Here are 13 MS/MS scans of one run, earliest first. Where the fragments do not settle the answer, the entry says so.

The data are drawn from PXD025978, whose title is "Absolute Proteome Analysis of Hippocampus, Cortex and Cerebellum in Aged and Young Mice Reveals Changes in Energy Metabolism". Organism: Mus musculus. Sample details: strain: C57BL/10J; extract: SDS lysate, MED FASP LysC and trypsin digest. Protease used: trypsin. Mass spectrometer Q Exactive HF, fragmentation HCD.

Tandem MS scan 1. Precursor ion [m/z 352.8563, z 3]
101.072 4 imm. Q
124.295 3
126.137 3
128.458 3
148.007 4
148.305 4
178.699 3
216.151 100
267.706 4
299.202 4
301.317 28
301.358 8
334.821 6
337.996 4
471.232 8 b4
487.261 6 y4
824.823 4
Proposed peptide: NRAEVSQPR (moderate)
Observed mass: 1055.547 Da

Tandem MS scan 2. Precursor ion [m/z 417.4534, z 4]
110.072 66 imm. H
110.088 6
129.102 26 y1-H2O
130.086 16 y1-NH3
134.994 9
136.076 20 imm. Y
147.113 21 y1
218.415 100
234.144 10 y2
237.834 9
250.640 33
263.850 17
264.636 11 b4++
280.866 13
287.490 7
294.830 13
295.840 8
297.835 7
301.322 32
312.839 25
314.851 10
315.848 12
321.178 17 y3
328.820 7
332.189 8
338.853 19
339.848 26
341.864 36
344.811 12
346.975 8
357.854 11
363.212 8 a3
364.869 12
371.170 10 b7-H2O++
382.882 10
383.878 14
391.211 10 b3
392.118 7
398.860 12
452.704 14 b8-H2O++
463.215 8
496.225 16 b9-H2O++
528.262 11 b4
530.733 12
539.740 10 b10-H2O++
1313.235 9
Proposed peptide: RFSHSGSYSSHISSK (high)
PTMs: none | Observed mass: 1665.784 Da | Order not shown by the fragments: R1-S3, S5-I12

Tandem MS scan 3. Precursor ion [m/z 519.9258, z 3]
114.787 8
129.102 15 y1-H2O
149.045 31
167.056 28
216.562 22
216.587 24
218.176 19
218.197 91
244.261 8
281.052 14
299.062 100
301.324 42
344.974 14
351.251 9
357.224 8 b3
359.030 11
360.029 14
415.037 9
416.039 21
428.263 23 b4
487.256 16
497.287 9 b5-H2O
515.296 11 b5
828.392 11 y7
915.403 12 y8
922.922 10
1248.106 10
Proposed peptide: RSLASQSSDDHLNK (high)
PTMs: none | Observed mass: 1556.756 Da | Order not shown by the fragments: R1-L3, S8-K14

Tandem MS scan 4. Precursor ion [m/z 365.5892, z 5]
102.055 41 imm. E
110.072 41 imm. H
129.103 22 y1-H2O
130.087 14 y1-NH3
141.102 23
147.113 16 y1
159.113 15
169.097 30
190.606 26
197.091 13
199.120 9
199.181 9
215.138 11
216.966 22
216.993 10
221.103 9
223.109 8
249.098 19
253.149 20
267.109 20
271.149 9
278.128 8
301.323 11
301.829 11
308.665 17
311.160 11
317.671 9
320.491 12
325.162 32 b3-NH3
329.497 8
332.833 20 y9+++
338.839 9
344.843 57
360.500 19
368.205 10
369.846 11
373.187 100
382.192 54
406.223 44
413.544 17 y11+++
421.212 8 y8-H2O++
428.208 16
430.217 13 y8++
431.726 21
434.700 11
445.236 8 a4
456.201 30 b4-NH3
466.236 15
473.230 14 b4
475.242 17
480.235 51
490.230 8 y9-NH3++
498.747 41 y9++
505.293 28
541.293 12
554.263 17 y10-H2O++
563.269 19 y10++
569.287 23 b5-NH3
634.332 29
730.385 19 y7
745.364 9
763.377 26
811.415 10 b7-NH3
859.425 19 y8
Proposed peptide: QRGMIIEHEGDRPASK (high)
PTMs: none | Observed mass: 1822.910 Da | Order not shown by the fragments: Q1-M4, G10-S15
Looks chimeric with: M[Oxidation]SVEEVCRK (3+, m/z 366.18): y3 406.223, y4 505.293, y5 634.332, y6 763.377

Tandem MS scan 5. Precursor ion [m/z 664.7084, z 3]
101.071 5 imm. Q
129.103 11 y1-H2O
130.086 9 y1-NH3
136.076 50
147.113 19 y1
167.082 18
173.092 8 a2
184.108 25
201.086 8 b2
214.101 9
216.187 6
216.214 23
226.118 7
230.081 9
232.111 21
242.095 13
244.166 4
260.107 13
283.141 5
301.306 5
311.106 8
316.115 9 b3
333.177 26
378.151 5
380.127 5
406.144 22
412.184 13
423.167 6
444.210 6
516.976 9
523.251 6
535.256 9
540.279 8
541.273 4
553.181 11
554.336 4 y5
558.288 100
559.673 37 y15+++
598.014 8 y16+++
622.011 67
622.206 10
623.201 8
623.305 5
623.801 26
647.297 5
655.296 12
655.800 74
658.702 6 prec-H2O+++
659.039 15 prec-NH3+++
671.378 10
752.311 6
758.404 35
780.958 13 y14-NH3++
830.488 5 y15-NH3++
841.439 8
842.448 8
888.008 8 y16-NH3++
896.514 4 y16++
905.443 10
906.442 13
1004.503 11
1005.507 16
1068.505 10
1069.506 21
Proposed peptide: AEDVGTAQRLLQRPRPGK (low)
Observed mass: 1991.103 Da

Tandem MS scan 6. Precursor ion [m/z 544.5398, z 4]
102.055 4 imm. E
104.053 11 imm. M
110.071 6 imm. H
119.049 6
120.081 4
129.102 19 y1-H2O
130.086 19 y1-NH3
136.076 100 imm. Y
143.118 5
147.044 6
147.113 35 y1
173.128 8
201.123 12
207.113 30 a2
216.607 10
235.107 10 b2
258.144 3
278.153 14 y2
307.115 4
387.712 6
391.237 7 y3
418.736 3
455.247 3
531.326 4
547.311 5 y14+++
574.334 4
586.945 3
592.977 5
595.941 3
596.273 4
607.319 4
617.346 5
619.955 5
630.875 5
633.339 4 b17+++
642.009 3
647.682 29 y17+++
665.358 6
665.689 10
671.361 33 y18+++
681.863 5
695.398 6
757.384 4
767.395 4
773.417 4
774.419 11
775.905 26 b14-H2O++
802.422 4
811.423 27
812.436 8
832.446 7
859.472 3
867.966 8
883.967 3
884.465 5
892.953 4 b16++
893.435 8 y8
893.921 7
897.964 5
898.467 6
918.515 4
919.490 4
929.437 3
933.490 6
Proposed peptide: YATAEIRRHLANATTDLMK (high)
PTMs: none | Observed mass: 2174.130 Da | Order not shown by the fragments: T3-E5, I6-A11, N12-D16

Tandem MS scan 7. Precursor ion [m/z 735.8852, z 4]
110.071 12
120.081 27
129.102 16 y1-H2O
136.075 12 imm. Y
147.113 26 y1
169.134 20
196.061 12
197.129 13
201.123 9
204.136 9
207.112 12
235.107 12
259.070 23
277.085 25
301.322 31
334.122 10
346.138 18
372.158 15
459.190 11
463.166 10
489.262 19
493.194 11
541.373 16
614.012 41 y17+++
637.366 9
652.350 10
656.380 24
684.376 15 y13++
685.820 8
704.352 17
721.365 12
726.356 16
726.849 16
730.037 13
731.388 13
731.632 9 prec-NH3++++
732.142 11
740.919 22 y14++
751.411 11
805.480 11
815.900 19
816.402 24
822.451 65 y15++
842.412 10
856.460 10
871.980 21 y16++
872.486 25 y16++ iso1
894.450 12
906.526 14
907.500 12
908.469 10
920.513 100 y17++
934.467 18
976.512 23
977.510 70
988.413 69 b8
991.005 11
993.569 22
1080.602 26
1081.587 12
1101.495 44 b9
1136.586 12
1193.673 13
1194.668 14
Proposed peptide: RAWNTEDDLPVYLARPGSAAQTPRQK (high)
PTMs: none | Observed mass: 2939.512 Da | Order not shown by the fragments: R1-D8, A14-Q25

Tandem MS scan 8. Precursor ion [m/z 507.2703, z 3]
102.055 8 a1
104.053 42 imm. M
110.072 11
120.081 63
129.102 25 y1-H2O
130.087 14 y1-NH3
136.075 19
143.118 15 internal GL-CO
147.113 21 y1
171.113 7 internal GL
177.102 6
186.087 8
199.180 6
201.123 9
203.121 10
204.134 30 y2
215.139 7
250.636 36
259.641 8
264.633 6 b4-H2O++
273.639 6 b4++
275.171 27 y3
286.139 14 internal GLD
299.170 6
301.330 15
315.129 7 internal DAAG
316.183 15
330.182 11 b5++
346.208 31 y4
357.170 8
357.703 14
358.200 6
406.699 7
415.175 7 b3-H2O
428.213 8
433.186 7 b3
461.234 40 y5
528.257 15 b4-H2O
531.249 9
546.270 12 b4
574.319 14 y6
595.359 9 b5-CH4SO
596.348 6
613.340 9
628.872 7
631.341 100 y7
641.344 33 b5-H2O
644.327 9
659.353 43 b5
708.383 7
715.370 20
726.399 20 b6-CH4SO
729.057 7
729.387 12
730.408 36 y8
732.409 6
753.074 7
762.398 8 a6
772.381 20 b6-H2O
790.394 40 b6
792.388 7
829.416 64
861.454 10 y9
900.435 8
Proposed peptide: EM[Oxidation]RILMVGLDAAGK (very high)
PTMs: oxidation on M2 | Observed mass: 1518.789 Da | Order not shown by the fragments: E1-R3

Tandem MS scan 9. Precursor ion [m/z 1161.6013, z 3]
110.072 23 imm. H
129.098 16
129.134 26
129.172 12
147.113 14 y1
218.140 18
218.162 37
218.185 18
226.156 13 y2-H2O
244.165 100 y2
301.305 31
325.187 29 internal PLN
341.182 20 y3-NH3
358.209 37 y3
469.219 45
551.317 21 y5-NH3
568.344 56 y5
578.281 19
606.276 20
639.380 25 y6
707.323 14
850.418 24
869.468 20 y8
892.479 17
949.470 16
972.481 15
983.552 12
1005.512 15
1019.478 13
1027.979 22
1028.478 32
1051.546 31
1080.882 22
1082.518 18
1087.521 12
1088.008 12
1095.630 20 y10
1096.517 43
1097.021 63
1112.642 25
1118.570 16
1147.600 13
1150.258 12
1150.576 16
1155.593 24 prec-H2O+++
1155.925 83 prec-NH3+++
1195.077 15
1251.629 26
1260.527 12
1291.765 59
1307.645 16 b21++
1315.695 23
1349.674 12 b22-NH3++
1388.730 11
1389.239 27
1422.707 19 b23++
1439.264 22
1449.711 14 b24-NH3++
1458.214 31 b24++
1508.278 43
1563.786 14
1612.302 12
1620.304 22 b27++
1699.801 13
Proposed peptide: IWHHTFYNELRVAPEEHPMLLTEAPLNPK (high)
PTMs: none | Observed mass: 3481.782 Da | Order not shown by the fragments: I1-M19, T22-E23, P25-L26

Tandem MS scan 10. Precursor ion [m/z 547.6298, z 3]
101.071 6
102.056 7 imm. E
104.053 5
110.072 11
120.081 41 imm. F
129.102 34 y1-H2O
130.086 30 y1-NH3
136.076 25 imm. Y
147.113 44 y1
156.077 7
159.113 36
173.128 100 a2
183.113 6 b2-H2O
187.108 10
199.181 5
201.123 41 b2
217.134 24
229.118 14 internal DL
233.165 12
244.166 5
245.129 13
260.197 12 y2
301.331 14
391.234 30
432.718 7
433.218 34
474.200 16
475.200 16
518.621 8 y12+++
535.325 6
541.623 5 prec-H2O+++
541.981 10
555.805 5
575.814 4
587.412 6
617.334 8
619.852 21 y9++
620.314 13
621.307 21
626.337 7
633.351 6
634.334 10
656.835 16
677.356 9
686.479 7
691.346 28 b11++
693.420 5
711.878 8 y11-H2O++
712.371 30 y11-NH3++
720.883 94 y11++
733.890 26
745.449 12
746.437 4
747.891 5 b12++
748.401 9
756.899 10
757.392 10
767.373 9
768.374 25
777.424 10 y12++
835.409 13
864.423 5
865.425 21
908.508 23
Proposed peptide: SLSDLFRRYENLK (high)
PTMs: none | Observed mass: 1639.868 Da | Order not shown by the fragments: S3-D4, L5-N11

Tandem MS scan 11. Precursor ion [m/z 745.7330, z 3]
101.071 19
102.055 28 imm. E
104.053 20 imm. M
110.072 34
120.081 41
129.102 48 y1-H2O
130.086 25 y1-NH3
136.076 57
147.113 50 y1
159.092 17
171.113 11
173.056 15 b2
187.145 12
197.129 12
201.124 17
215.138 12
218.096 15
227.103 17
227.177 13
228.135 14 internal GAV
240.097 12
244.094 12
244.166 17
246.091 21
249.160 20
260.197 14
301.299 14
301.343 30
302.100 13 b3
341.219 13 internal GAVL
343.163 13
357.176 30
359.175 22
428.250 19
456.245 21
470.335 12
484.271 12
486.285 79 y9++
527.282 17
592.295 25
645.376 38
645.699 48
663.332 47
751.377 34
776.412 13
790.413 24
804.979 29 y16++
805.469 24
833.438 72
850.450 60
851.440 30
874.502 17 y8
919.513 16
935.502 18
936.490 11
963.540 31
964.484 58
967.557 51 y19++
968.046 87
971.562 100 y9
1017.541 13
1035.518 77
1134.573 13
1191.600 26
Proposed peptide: DGEPPMPVTGAVLPSGNTLRVK (high)
PTMs: none | Observed mass: 2234.177 Da | Order not shown by the fragments: D1-G2, P4-M6, P7-L13, S15-V21
Looks chimeric with: ADIGVAMGIAGSDVSK (2+, m/z 745.88): b4 357.176, b5 456.245, b6 527.282, y6 592.295, y7 663.332, y8 776.412, y9 833.438, y11 1035.518, y13 1191.600

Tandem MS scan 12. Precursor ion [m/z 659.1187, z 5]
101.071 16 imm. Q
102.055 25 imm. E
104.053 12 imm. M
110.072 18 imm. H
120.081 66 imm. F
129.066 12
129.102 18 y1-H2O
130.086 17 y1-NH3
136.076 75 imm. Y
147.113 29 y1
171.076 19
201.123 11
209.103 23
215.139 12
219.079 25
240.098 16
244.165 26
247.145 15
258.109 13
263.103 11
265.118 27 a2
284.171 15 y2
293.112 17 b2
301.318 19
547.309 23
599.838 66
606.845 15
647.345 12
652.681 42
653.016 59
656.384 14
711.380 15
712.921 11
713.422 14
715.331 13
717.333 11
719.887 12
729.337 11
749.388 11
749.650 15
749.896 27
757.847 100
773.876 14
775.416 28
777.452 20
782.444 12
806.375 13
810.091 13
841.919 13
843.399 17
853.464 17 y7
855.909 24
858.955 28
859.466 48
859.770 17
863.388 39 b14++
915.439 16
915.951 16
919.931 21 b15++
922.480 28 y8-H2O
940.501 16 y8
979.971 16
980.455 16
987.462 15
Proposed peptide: YEADMCVRRFPLEDIPADETSAAQWLHK (high)
PTMs: none | Observed mass: 3290.557 Da | Order not shown by the fragments: Y1-E2, A3-D14, P16-T20, A22-L26

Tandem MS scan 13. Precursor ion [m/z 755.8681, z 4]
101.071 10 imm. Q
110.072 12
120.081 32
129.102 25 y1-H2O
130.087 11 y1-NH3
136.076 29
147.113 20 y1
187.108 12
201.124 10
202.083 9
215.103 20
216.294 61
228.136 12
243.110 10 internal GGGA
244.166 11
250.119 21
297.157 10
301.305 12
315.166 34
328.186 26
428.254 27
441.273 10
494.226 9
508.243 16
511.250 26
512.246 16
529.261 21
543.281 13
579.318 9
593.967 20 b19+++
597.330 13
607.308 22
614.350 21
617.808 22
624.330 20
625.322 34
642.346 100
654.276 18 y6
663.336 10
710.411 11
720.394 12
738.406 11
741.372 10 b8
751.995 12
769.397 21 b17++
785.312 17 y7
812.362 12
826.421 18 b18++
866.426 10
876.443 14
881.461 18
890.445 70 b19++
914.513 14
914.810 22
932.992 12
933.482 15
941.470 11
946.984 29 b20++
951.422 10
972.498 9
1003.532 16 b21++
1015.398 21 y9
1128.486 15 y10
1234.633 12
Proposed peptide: ARGGNIGDGGGAADRVINQILTEMDGM[Oxidation]STK (high)
PTMs: oxidation on M27 | Observed mass: 3019.443 Da | Order not shown by the fragments: A1-D8, G9-I17, T22-E23, D25-T29